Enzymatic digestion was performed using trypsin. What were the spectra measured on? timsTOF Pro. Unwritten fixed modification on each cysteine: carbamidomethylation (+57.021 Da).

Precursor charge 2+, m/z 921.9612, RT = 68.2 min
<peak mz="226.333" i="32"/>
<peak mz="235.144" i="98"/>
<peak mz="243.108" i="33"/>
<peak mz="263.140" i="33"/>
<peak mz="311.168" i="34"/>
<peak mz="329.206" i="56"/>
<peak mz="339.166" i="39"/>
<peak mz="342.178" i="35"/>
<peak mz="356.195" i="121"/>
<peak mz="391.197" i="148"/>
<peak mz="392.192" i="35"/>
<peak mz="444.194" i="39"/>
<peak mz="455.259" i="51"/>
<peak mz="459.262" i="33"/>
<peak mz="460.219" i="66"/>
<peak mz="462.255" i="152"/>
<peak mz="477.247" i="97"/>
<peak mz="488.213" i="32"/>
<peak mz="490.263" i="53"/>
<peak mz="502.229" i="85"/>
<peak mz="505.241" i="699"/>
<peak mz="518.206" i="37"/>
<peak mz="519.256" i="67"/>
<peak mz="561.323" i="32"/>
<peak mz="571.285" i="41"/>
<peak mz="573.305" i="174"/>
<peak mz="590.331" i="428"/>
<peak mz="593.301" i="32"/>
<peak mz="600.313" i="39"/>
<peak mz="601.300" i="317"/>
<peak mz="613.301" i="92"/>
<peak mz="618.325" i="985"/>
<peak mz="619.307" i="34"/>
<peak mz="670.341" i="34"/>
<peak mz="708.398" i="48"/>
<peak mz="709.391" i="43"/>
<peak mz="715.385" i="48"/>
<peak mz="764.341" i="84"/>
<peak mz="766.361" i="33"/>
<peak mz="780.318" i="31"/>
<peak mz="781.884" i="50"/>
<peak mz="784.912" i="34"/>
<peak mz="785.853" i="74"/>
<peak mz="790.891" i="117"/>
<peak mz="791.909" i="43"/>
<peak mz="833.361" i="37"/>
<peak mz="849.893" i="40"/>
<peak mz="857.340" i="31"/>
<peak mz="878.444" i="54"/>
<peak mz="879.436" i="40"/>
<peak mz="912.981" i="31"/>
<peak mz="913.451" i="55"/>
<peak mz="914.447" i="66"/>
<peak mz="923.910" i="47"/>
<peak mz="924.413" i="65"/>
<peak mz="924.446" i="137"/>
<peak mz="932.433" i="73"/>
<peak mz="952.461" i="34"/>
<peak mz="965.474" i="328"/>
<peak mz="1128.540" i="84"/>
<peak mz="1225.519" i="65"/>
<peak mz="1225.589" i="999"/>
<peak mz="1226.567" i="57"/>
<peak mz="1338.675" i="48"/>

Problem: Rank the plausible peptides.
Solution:
* YVQNIPYPCFVSVEK (almost certain)

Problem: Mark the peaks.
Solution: 462.255 (y4); 561.323 (y5 +V); 708.398 (y6 +F); 965.474 (y8 +PC); 1128.540 (y9 +Y); 1225.589 (y10 +P); 613.301 (y10 2+); 1338.675 (y11 +I); 790.891 (y13 2+ +QN); 263.140 (b2 +YV); 391.197 (b3 +Q); 505.241 (b4 +N); 618.325 (b5 +I); 715.385 (b6 +P); 878.444 (b7 +Y); 781.884 (y13-H2O 2+); 488.213 (b4-NH3); 600.313 (b5-H2O); 601.300 (b5-NH3); 235.144 (a2); 477.247 (a4); 590.331 (a5); 913.451 (p-NH3 2+); 243.108 (QN internal); 342.178 (VQN internal); 356.195 (QNI internal); 455.259 (VQNI internal); 518.206 (PYPC internal); 764.341 (PYPCFV internal)

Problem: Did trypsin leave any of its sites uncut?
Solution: No missed sites.

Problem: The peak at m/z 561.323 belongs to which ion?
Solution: What appears at m/z 561.323 is y5, namely the last 5 residues (VSVEK), charge 1+.

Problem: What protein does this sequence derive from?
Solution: Acetohydroxy-acid reductoisomerase (ilv3, A0A4V6MB81), residues 142 to 156; it is shared, with other genes numbering 9.